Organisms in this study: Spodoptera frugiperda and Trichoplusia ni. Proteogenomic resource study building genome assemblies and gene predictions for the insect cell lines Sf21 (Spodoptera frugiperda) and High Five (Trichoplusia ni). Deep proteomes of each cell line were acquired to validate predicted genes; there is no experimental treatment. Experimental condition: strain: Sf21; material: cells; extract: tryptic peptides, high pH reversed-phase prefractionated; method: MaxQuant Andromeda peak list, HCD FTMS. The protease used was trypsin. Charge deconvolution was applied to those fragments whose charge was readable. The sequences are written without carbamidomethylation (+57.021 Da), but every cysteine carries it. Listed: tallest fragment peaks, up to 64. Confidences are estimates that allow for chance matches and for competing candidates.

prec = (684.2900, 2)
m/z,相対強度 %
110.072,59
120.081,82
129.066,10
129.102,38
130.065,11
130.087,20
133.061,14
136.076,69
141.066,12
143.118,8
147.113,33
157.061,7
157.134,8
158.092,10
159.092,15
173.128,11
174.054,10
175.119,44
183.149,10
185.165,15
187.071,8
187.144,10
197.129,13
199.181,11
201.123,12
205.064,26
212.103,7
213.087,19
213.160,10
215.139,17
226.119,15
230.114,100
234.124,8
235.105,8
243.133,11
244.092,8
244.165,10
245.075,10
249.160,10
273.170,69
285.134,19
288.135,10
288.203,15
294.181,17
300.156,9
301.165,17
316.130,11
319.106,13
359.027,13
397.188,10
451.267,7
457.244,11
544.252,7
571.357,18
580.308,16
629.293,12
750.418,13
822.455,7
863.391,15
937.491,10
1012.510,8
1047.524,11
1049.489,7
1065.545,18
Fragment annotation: 120.081 imm F, 129.102 y(1)-H2O, 130.087 y(1)-NH3, 136.076 imm Y, 141.066 b(2)-CH4SO, 147.113 y(1), 159.092 imm W, 205.064 b(2), 294.181 y(2), 319.106 b(3), 457.244 y(3), 629.293 y(5), 863.391 y(7)
Possible identities: {"M[Oxidation]GNWSFGDYFK": "confident"}
Mods: oxidation on M1
Chemical formula: C64H82N14O18S
Monoisotopic mass: 1366.5652 Da
Precursor mass error: +0.2 ppm
Backbone bonds with an ion: 7 of 10
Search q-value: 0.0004
Neutral mass: 1366.565 Da